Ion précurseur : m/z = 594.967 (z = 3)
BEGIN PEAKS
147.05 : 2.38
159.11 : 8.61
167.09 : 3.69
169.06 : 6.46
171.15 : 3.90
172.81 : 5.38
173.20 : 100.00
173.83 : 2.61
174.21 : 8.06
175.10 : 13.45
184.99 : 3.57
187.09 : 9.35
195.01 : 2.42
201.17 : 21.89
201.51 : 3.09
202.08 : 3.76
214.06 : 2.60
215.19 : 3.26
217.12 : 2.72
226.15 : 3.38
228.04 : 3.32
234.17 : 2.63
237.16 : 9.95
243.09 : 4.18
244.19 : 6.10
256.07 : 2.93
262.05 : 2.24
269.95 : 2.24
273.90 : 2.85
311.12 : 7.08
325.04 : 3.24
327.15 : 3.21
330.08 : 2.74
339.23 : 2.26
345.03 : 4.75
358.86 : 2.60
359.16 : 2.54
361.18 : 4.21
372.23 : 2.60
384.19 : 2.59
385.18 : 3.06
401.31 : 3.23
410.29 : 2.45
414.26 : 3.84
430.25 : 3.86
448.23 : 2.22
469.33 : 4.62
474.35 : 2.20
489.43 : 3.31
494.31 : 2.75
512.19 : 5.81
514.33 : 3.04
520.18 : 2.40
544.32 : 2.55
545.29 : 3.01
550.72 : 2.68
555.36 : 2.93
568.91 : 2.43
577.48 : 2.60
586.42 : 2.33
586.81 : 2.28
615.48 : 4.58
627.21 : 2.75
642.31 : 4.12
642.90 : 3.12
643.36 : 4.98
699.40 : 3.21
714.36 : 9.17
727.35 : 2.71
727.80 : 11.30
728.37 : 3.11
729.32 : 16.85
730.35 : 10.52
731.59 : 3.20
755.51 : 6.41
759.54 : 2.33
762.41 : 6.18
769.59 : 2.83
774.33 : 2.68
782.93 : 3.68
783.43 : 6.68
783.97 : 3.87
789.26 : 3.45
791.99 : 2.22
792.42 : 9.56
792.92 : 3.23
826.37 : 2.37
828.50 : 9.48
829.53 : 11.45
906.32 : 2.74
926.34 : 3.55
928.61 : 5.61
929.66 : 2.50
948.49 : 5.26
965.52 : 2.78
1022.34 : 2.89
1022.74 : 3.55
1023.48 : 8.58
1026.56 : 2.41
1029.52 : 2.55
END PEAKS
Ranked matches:
1. SIEGSSSLGHVSPALADR - confident, 99%
PTMs: none
Elemental formula: C74H123N23O28
Matched intensity: 34%
Marked peaks:
175.10 y1
361.18 y3
545.29 y5
642.31 y6
729.32 y7
828.50 y8
965.52 y9
727.80 y15 2+
201.17 b2
173.20 a2

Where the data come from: The sample was obtained from Prymnesium parvum. Sample conditions: strain: 12B1; material: lyophilized cell pellet; extract: tryptic peptides (urea/SDS lysate). Proteolysis: trypsin. MS2 spectra: HCD, acquired on Orbitrap Fusion. Fragment m/z values are accurate only to about 0.5.